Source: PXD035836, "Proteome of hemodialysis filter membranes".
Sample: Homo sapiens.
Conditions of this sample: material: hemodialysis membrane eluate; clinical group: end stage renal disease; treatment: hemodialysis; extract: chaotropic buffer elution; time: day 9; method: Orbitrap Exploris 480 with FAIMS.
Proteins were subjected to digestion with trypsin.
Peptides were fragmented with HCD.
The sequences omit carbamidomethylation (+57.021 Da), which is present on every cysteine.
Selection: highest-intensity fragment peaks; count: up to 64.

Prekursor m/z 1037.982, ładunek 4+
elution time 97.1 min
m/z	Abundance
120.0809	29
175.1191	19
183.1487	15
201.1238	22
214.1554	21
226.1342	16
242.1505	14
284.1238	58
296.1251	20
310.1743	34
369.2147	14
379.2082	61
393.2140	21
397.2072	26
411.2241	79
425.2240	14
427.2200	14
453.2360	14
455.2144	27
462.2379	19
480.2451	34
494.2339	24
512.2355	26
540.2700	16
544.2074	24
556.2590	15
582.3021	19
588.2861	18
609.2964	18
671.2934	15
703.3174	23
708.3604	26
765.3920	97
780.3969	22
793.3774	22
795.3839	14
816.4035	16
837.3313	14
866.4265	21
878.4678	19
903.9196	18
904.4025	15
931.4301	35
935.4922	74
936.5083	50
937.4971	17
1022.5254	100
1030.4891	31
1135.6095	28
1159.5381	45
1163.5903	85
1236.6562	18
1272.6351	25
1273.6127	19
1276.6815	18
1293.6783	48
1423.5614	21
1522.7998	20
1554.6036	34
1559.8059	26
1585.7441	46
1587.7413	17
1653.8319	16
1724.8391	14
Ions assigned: 425.2240: y3+ +FMK | 588.2861: y4+ +Y | 703.3174: y5+ +D | 816.4035: y6+ +I | 931.4301: y7+ +D | 1030.4891: y8+ +V | 1159.5381: y9+ +E | 1272.6351: y10+ +L | 1585.7441: y13+ +PSE | 793.3774: y13++ | 242.1505: b2+ +QI | 453.2360: b4-NH3+ | 540.2700: b5-NH3+ | 903.9196: b17-H2O++ | 904.4025: b17-NH3++ | 214.1554: a2+ | 284.1238: int(EGP) | 397.2072: int(EGPL) | 427.2200: int(PSEL) | 455.2144: int(PLED) | 556.2590: int(PSELE) | 120.0809: Imm-F
Candidate peptides:
#1 QIDLSSADAAQEHEEVTVEGPLEDPSELEVDIDYFMK [90%]
Monoisotopic mass: 4147.8943 Da | Explained intensity: 29% | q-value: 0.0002 | Source protein: Ankyrin-1 (ANK1, P16157) | Residues: 1834-1870 | Organism: Homo sapiens | Neutral mass: 4147.899 Da